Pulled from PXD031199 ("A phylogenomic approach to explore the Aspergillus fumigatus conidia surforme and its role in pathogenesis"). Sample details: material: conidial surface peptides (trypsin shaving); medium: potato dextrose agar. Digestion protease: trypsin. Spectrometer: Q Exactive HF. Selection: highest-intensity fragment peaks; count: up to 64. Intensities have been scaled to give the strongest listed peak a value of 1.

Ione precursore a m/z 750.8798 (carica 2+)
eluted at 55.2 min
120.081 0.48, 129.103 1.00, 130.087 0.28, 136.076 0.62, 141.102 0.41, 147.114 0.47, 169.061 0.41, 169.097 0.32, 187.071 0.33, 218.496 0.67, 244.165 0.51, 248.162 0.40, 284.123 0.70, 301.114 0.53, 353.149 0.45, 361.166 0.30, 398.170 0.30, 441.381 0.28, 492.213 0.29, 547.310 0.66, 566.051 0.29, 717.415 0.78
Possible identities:
1. [Formyl]-ASNPADSLGLGELTK	80%
2. AS[Formyl]NPADSLGLGELTK	10%
Same sequence; the site is what is uncertain.
Precursor neutral mass: 1499.745 Da
Fragment matches (top candidate): 129.103 is y1-H2O; 717.415 is y7; 284.123 is internal PAD; 547.310 is y5; 301.114 is b3; 147.114 is y1; 169.061 is b2-H2O; 248.162 is y2; 187.071 is b2; 398.170 is b4; 130.087 is y1-NH3